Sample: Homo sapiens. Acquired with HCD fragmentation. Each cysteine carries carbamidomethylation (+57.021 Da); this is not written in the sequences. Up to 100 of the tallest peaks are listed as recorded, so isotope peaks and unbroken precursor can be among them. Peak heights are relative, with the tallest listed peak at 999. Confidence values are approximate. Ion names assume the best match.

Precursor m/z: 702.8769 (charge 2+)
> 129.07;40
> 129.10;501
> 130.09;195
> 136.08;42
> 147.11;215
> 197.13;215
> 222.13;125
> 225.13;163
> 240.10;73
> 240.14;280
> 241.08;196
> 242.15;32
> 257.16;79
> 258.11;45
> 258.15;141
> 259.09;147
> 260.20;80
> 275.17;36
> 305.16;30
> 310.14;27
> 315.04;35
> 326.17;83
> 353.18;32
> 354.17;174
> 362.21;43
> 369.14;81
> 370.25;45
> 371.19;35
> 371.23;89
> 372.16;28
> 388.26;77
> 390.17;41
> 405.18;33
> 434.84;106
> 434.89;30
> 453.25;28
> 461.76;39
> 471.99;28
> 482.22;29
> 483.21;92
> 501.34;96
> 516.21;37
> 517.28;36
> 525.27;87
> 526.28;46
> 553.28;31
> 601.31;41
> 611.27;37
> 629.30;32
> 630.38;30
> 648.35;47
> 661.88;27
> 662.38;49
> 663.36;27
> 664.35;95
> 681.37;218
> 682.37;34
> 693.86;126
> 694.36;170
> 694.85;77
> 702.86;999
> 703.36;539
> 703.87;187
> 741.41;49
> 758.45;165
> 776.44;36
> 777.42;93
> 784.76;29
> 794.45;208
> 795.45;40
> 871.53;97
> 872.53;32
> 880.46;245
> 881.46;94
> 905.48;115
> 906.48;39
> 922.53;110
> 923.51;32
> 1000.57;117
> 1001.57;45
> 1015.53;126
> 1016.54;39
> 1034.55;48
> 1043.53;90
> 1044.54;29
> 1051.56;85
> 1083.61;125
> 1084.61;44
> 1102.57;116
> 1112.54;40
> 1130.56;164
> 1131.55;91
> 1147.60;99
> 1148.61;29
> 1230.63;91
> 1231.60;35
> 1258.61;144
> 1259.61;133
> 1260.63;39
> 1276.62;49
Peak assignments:
* 147.11 = y1
* 260.20 = y2
* 388.26 = y3
* 501.34 = y4
* 630.38 = y5
* 758.45 = y6
* 871.53 = y7
* 1000.57 = y8
* 1147.60 = y9
* 258.15 = b2
* 405.18 = b3
* 129.10 = y1-H2O
* 130.09 = y1-NH3
* 370.25 = y3-H2O
* 371.23 = y3-NH3
* 741.41 = y6-NH3
* 1083.61 = y9-CH4SO
* 240.14 = b2-H2O
* 516.21 = b4-H2O
* 629.30 = b5-H2O
* 693.86 = parent-H2O²⁺
* 694.36 = parent-NH3²⁺
* 372.16 = internal M(ox)EI-H2O
* 390.17 = internal M(ox)EI
* 872.53 = y7 iso1
* 1001.57 = y8 iso1
* 1084.61 = y9-CH4SO iso1
* 1148.61 = y9 iso1
Match: EKM(ox)EIQEIQLK
Posterior probability: 50%
Other candidates: EKM(ox)ELQEIQLK, probability 50%
The I/L forms fit the peaks equally well.
Neutral mass: 1403.739 Da